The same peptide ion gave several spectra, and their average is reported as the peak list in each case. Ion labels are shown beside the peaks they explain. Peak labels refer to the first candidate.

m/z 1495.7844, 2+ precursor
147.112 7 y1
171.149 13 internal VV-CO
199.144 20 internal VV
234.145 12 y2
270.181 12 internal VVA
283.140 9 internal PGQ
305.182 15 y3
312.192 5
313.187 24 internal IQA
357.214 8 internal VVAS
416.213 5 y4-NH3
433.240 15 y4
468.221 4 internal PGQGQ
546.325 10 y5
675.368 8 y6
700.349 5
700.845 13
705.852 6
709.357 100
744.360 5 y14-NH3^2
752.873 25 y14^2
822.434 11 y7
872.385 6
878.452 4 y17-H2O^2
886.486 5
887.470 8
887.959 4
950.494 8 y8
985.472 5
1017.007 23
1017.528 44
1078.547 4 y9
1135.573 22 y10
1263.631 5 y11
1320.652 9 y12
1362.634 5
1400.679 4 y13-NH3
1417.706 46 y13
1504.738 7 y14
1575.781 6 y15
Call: LTTGC(cam)SVIVTGKVVASPGQGQQFEIQASK [almost certain, 99%]
Mods: carbamidomethylation on C5
Molecular formula: C129H216N36O43S
Calculated monoisotopic mass: 2989.5543 Da
Intensity explained: 58%
Protein: Asparagine--tRNA ligase (asnS, P0A8M0)
Taxon: Escherichia coli
Order not shown by the fragments: L1-V14

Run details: The biological source of the sample is Escherichia coli. Fragmentation used: HCD.